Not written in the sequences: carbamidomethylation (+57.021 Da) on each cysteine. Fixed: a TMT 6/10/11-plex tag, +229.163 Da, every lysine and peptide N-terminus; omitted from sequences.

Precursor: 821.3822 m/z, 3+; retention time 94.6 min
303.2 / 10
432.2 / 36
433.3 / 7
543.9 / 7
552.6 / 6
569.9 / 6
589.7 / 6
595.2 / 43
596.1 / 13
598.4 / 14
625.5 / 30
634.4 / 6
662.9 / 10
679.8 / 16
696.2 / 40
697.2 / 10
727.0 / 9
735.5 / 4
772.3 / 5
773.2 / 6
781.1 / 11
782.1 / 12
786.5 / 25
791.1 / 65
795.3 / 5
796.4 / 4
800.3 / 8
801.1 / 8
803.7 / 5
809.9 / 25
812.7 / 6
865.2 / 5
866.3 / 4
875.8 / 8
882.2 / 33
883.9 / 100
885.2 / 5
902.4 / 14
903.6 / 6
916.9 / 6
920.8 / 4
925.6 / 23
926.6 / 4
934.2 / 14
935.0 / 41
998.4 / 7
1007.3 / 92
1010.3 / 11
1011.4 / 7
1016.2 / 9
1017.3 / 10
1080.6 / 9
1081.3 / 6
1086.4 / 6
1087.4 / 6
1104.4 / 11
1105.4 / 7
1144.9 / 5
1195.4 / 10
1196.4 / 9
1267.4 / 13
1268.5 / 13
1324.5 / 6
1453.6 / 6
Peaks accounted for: y2 or a1 at 303.2, y3 at 432.2, y3 iso1 at 433.3, y8++ at 569.9, y4 at 595.2, y4 iso1 at 596.1, y9++ at 598.4, b9-H2O++ at 625.5, b9++ at 634.4, b10++ at 662.9, y10++ at 679.8, y5 at 696.2, y5 iso1 at 697.2, b11++ at 727.0, b5 at 773.2, y12++ at 781.1, b12-H2O++ at 782.1, b12++ at 791.1, y6-NH3 at 865.2, y6 at 882.2, b13++ at 883.9, b6 at 902.4, b14-H2O++ at 925.6, b14++ at 934.2, y7 at 1010.3, y7 iso1 at 1011.4, b15++ at 1016.2, b7 at 1017.3, b16++ at 1080.6, b8-H2O at 1086.4, b8 at 1104.4, b8 iso1 at 1105.4, y9 at 1195.4, y9 iso1 at 1196.4, b9 at 1267.4, b10 at 1324.5
Interpretation: TVN(deam)DLEDSYGQQWTYEQR, probability 0.85
Modified residues: deamidation on N3 | Formula: C104[13C]4H157N26[15N]O39 | Monoisotopic mass: 2461.1237 Da | Mass error: +0.5 ppm | Share of listed intensity explained: 66% | Bond coverage: 12 of 17 | Source protein: Sodium/potassium-transporting ATPase subunit alpha-3 (Atp1a3, Q6PIC6) | Location: 884-901 | Observed mass: 2461.125 Da

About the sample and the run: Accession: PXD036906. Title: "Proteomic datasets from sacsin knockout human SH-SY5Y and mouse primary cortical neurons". Sample origin: Mus musculus. Proteins were proteolysed with trypsin. The peptide ions were fragmented by CID. Fragment tolerance: 0.5 m/z.